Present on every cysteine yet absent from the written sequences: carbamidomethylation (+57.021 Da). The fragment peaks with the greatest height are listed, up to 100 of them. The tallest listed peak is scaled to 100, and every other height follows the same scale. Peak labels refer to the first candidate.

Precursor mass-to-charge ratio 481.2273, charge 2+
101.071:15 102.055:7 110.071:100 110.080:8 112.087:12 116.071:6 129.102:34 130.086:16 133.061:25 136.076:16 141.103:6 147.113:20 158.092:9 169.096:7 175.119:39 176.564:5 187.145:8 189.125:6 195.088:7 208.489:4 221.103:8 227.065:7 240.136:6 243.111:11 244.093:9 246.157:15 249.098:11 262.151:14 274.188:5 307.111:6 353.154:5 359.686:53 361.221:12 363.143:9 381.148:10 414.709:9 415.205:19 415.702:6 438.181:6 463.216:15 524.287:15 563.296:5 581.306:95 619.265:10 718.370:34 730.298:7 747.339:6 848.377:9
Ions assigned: 175.119 = y1 +R, 262.151 = y2 +S, 361.221 = y3 +V, 524.287 = y4 +Y, 581.306 = y5 +G, 718.370 = y6 +H, 359.686 = y6++, 244.093 = b2 +DQ, 381.148 = b3 +H, 438.181 = b4 +G, 158.092 = y1-NH3, 563.296 = y5-H2O, 414.709 = y7-H2O++, 415.205 = y7-NH3++, 227.065 = b2-NH3, 363.143 = b3-H2O, 353.154 = a3, 195.088 = int HG, 101.071 = immonium Q, 110.071 = immonium H, 112.087 = immonium R-NH3, 136.076 = immonium Y
Candidate: DQHGYVSR [confident, 99%]
Modified residues: none | Mass error: -1.3 ppm | Share of listed intensity explained: 65% | Bond coverage: 6 of 7 | Measured neutral mass: 960.440 Da | Cleavage: one end was not made by the enzyme | Order taken from the database: D1-Q2

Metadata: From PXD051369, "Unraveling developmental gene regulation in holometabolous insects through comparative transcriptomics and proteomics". The sample was obtained from Bombyx mori. Experimental condition: material: whole animal; time: egg, freshly laid (white); stage: egg. The proteins underwent trypsin digestion. Instrument: Orbitrap Exploris 480; fragmentation: HCD.